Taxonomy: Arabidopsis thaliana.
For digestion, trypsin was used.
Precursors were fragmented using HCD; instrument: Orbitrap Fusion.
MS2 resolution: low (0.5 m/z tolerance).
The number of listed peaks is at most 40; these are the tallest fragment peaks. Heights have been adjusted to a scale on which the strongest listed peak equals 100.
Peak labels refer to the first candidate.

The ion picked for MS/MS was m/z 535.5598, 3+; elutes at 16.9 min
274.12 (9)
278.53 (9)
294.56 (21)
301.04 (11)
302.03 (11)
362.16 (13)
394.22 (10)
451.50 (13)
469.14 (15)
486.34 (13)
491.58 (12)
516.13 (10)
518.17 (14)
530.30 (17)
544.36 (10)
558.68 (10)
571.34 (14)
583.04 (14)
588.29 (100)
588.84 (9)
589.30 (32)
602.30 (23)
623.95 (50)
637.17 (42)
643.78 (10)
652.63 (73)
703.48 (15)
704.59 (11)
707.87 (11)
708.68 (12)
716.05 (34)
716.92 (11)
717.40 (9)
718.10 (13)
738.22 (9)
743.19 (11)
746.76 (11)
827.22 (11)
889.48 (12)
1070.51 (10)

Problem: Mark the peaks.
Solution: 362.16 y(3) +QSK, 588.29 y(5) +PE, 703.48 y(6) +D, 889.48 y(8) +GE, 623.95 y(12)^2+, 652.63 y(13)^2+ +G, 571.34 y(5)-NH3, 274.12 a(3)

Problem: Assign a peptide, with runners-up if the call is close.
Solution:
1) DGEGGGKDGEDPEQSK	99%